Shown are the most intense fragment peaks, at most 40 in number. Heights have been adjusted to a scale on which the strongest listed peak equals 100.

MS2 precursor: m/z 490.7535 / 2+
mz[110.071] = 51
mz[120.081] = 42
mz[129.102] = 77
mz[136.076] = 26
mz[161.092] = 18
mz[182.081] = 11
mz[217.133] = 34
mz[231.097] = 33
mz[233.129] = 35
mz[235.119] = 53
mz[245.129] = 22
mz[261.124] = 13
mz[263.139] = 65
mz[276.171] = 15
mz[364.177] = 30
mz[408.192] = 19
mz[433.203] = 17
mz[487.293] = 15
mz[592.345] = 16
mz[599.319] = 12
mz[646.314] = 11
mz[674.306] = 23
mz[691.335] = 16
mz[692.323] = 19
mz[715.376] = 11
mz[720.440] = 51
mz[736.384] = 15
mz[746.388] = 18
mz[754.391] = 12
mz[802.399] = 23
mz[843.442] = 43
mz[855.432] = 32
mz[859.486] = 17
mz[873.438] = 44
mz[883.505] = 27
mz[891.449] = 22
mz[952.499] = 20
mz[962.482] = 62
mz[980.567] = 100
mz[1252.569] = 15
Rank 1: HPFYFKAA (prob. 99%)
Formula: C50H65N11O10 | Calculated mass: 979.4916 Da | Precursor error: +0.9 ppm | Taxon: Homo sapiens | Neutral mass: 979.492 Da | Order taken from the database: Y4-F5
Ion assignments: 110.071: H immonium, 120.081: F immonium, 136.076: Y immonium, 161.092: y(2)+, 235.119: b(2)+, 364.177: b(3)-H2O+, 408.192: internal PFY, 599.319: y(5)+, 674.306: b(5)-H2O+, 692.323: b(5)+, 746.388: y(6)+, 754.391: internal PFYFKA, 802.399: b(6)-H2O+, 843.442: y(7)+, 873.438: b(7)-H2O+, 891.449: b(7)+

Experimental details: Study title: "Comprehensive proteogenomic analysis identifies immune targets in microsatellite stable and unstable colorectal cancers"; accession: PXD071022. Sample source (organism): Homo sapiens. Sample details: material: primary tumor tissue (colon); clinical group: colorectal adenocarcinoma; extract: HLA class I peptides (W6/32 immunoprecipitation). These are peptides measured without any protease digest. Spectra from Orbitrap Ascend.